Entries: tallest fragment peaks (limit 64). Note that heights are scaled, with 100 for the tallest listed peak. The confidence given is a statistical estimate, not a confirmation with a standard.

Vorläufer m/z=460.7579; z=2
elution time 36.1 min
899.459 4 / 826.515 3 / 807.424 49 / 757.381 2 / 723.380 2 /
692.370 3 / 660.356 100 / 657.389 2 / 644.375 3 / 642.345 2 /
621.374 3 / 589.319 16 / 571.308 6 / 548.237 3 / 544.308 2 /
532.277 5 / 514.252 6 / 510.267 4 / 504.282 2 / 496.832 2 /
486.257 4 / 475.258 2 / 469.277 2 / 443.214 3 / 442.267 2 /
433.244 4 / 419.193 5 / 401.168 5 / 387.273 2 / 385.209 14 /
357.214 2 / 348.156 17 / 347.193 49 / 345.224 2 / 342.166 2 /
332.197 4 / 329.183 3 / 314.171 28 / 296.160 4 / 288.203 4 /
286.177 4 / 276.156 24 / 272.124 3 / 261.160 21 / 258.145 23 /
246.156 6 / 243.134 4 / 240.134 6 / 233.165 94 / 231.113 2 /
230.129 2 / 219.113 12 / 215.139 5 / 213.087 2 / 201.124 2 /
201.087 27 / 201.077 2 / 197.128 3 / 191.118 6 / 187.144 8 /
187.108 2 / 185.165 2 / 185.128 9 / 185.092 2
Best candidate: LFAEIAEK (0.99)
Modifications: none | Matched intensity: 81% | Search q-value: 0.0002 | From protein: MiaB-like tRNA modifying enzyme (CT0291.1, Q4W554) | Protein's organism: Chlorobaculum tepidum | Observed mass: 919.501 Da
Explained peaks:
276.156 → y2
347.193 → y3
589.319 → y5
660.356 → y6
807.424 → y7
261.160 → b2
332.197 → b3
258.145 → y2-H2O
329.183 → y3-H2O
442.267 → y4-H2O
571.308 → y5-H2O
642.345 → y6-H2O
233.165 → a2
185.128 → int IA
191.118 → int FA-CO
201.087 → int AE
215.139 → int EI-CO
219.113 → int FA
243.134 → int EI
296.160 → int AEI-H2O
314.171 → int AEI
348.156 → int FAE
385.209 → int AEIA
443.214 → int EIAE

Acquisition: Species: Chlorobaculum tepidum TLS. Experimental condition: material: extracellular sulfur globules; time: 40 hours post incubation. Digested with trypsin. Fragment ions were generated by HCD.